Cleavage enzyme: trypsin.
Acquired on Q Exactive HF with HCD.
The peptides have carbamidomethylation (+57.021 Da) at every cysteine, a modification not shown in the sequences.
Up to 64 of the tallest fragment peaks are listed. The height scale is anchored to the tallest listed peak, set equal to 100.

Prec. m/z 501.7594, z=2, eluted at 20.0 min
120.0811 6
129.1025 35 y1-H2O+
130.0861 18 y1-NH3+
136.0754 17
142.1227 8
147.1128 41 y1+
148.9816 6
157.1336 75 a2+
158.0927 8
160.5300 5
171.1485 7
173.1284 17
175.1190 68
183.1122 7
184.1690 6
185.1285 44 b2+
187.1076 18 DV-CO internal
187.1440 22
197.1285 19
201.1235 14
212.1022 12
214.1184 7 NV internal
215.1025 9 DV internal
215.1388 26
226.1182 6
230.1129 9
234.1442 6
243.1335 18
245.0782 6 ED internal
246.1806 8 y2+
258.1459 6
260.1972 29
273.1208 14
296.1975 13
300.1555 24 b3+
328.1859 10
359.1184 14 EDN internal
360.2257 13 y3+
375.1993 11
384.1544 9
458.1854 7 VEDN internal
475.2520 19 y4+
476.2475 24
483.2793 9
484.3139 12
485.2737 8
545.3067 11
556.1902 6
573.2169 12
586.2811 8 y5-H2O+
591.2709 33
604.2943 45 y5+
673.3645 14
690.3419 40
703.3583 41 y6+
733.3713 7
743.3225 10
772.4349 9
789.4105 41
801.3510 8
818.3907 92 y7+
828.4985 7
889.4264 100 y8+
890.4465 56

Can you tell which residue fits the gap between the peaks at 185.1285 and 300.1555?
That is a gap of 115.0270, so it matches aspartate (D) (residue mass 115.0269).

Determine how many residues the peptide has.
Residues: 9.

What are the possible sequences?
IADVEDNVK
Conf.: near certain, 99%

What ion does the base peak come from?
The ion at m/z 889.4264 is y8+, corresponding to the last 8 residues (ADVEDNVK), charge 1+.

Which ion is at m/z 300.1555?
Peak at m/z 300.1555, assigned b3+: the first 3 residues (IAD), charge 1+.

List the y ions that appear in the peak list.
y1, y2, y3, y4, y5, y6, y7 and y8.